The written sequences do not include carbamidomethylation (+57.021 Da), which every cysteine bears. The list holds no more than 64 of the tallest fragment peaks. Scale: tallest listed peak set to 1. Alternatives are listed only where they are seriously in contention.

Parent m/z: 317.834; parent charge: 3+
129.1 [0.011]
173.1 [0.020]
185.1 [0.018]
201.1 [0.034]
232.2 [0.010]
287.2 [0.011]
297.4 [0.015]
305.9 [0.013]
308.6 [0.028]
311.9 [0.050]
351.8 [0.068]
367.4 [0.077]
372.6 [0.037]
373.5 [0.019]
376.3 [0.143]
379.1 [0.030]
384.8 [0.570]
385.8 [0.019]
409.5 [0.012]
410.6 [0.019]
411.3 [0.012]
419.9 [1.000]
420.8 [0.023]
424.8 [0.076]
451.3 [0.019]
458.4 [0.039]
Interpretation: ISEKDFGR
Reliability: confident
Calculated mass: 950.4821 Da; Cleavages seen: 4 of 7; Observed mass: 950.480 Da; Order not shown by the fragments: E3-K4, F6-R8
Labelled peaks:
a2: 173.1
b2: 201.1
b6-H2O(2+): 351.8
y6(2+): 376.3
y3: 379.1
y7(2+): 419.9
b4: 458.4

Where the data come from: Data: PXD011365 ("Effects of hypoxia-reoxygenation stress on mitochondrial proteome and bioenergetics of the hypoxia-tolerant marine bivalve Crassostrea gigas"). Species sampled: Magallana gigas. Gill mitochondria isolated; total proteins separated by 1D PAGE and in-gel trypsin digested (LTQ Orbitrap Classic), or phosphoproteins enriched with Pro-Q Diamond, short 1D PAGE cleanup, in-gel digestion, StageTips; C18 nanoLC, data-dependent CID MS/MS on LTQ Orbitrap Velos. Recorded for this sample: material: gill mitochondria; extract: phosphoprotein-enriched mitochondrial proteins. Digested with trypsin. Low-resolution MS/MS; allow 0.5 m/z on fragment masses.